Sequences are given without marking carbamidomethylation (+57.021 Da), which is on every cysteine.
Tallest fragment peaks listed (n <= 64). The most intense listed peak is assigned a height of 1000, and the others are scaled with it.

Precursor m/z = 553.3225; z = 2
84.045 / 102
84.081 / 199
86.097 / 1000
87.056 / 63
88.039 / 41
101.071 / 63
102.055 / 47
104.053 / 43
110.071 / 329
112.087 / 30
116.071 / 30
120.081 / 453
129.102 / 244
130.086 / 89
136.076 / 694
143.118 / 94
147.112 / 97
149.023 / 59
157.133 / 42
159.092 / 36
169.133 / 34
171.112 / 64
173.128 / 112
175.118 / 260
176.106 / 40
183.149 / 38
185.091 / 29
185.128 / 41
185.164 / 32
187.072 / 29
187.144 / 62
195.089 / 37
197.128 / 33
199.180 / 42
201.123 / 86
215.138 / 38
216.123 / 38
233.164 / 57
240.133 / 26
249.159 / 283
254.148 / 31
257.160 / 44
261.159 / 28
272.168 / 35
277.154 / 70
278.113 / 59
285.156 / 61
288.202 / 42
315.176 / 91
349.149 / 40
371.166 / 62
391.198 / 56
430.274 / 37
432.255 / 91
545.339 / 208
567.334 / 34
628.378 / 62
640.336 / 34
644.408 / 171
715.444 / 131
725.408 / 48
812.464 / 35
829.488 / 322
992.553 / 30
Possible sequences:
1) LYNAVLSAVR (99%)
Mods: none
Chemical formula: C50H84N14O14
Calculated mass: 1104.6291 Da
Precursor error: +1.2 ppm
Cleavages seen: 7 of 9
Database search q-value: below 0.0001
Measured neutral mass: 1104.630 Da
Stretches of unproven order: S7-V9
Ions assigned: [(86.097, "L/I immonium"), (87.056, "N immonium"), (112.087, "R-NH3 immonium"), (136.076, "Y immonium"), (143.118, "int AV-CO"), (171.112, "int AV"), (173.128, "int LS-CO"), (175.118, "y1"), (201.123, "int LS"), (249.159, "a2"), (257.160, "y2-NH3"), (277.154, "b2"), (278.113, "int YN"), (285.156, "int NAV"), (349.149, "int YNA"), (391.198, "b3"), (432.255, "y4"), (545.339, "y5"), (644.408, "y6"), (715.444, "y7"), (812.464, "y8-NH3"), (829.488, "y8"), (992.553, "y9")]

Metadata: Biological source: Schistosoma mansoni. Sample conditions: material: male head; time: adult, 45 days after mouse infection; sex: male. The proteins had been digested by trypsin.